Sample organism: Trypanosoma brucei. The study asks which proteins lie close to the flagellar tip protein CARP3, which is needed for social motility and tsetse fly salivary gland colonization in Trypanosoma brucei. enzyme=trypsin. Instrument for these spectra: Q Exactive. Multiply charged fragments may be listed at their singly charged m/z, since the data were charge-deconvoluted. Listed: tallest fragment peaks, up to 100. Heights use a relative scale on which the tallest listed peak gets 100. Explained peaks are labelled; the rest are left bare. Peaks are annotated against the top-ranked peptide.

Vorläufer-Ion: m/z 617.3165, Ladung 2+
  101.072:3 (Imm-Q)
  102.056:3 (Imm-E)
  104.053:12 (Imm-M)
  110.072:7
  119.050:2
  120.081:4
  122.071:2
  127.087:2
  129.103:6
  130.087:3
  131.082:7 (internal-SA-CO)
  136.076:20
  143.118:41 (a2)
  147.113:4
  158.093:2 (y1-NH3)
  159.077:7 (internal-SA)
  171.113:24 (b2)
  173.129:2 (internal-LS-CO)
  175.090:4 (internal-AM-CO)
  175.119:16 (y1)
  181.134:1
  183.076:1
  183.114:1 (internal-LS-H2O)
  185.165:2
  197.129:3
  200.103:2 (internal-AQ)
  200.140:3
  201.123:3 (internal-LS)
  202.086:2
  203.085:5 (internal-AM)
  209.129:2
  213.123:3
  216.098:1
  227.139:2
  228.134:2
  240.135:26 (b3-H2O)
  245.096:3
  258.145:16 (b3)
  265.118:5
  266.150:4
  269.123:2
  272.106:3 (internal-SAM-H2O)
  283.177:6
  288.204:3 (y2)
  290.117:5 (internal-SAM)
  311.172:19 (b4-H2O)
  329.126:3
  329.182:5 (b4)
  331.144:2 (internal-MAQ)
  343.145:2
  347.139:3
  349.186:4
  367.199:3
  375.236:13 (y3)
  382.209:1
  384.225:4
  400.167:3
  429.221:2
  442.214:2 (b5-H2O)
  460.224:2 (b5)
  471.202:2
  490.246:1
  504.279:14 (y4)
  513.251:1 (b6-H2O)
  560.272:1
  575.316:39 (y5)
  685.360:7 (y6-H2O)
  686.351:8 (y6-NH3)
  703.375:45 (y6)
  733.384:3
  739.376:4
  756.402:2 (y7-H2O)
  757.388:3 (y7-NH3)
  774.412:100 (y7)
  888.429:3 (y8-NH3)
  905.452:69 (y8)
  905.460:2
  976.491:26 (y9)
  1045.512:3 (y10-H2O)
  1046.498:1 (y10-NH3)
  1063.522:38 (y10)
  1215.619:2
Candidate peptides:
  GLSAMAQAESLR 99%
Modifications: none | Formula: C50H88N16O18S | Mass error: +0.1 ppm | Explained intensity: 82% | Bond coverage: 10 of 11 | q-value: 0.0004 | Measured neutral mass: 1232.618 Da